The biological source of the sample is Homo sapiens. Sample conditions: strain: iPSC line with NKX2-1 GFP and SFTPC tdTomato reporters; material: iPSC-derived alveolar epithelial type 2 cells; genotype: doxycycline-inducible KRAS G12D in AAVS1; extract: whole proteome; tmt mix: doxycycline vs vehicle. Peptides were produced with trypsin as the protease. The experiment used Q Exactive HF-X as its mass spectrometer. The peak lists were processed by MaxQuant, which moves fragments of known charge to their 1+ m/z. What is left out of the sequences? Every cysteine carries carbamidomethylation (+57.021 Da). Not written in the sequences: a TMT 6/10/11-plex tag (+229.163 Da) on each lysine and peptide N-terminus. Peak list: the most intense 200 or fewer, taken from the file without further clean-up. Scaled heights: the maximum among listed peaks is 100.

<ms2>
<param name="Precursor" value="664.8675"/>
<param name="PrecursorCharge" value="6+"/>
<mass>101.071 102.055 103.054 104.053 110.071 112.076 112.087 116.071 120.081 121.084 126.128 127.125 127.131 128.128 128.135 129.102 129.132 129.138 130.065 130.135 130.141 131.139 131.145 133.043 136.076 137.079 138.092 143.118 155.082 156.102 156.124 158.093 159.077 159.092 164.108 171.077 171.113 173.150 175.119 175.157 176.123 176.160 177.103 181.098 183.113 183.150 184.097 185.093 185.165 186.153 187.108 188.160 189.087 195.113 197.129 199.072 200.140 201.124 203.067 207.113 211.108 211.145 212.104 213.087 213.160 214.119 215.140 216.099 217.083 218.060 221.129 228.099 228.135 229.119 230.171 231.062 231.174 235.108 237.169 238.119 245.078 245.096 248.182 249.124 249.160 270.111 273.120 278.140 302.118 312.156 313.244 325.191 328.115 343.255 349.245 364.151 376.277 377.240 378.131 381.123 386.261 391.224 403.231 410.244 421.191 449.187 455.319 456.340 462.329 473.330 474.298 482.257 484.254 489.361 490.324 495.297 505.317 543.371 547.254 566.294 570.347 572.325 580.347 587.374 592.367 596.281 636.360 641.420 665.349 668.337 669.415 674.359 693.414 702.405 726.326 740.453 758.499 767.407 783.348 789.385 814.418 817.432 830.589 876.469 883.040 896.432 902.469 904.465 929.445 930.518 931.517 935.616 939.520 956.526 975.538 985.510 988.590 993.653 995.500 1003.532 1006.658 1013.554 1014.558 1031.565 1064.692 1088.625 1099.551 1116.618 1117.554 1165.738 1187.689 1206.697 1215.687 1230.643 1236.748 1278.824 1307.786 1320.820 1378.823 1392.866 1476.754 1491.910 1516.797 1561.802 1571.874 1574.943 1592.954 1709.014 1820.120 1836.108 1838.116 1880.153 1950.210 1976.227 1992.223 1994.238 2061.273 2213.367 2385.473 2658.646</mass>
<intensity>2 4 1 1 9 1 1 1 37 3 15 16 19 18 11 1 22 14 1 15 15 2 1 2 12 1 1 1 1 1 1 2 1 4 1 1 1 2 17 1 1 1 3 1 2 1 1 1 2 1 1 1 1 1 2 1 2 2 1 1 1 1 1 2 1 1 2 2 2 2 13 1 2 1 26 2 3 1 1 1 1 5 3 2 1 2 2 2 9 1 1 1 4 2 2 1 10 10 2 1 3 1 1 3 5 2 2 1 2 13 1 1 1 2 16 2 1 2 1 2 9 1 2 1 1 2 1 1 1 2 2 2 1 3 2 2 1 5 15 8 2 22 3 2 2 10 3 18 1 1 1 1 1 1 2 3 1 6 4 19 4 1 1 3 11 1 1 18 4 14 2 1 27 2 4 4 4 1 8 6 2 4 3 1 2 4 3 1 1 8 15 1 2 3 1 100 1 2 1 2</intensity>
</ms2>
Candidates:
* FIPDDITFDDEPKDVASEVNLTAYKPK - 0.99
Modified residues: only the fixed ones
Chemical formula: C171[13C]16H291N35[15N]4O55
Precursor error: +0.6 ppm
Explained intensity: 43%
Taxon: Homo sapiens
Residues whose order the peaks leave open: F8-V19
Peak identities:
376.277,y1
473.330,y2
237.169,y2++
830.589,y3
993.653,y4
1064.692,y5
1165.738,y6
1278.824,y7
1392.866,y8
377.240,b1
490.324,b2
587.374,b3
702.405,b4
817.432,b5
930.518,b6
1031.565,b7
455.319,y2-H2O
1013.554,b7-H2O
349.245,a1
462.329,a2
328.115,int(PDD)
364.151,int(TFD)
378.131,int(FDD)
570.347,int(PKD)
592.367,int(AYK)
669.415,int(PKDV)
693.414,int(TAYK)
740.453,int(PKDVA)
102.055,imm E
120.081,imm F
136.076,imm Y
230.171,intact tag
126.128,reporter ion
127.125,reporter ion
127.131,reporter ion
128.128,reporter ion
128.135,reporter ion
129.132,reporter ion
129.138,reporter ion
130.135,reporter ion
130.141,reporter ion
131.139,reporter ion
131.145,reporter ion
121.084,imm F iso1
137.079,imm Y iso1
231.174,intact tag iso1
931.517,b6 iso1